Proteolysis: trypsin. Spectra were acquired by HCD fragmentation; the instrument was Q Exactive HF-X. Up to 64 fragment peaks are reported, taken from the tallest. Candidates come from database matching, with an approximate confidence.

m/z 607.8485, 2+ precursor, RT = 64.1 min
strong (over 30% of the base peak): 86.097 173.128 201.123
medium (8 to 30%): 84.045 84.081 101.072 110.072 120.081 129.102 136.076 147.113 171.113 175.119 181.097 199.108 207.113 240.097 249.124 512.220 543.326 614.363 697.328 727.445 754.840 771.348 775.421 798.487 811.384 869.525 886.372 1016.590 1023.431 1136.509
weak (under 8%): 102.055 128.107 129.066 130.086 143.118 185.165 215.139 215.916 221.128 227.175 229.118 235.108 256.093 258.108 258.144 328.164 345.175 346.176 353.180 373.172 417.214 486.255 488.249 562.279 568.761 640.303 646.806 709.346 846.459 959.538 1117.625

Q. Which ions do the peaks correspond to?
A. 86.097: imm(L/I), 120.081: imm(F), 171.113: a2, 175.119: y1, 181.097: b2-H2O, 199.108: b2, 328.164: b3-H2O, 346.176: b3, 417.214: b4, 488.249: b5, 543.326: y5, 614.363: y6, 727.445: y7, 798.487: y8, 869.525: y9, 1016.590: y10

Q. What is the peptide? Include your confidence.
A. PTFAALAPTVAR [0.99]